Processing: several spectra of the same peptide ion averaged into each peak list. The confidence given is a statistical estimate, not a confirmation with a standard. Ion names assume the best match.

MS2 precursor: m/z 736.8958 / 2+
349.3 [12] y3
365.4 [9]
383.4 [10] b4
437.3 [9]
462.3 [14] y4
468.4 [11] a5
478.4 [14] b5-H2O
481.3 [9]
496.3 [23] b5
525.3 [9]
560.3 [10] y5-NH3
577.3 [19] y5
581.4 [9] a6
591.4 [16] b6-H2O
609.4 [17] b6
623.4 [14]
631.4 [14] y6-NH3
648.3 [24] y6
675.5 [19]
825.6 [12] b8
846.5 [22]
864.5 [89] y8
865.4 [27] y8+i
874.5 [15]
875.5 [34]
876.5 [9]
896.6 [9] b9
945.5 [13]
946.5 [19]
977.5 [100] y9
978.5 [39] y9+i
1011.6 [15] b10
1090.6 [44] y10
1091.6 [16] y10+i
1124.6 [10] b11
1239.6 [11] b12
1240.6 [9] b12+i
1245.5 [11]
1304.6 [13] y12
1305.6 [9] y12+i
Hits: {"PATLLLESADIDSK": "99%"}
Mods: none
Formula: C64H109N15O24
Share of listed intensity explained: 75%
Taxon: Escherichia coli

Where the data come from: The analysed material came from Escherichia coli. Ion dissociation was performed by CID. Expect fragment mass errors of up to 0.5 m/z.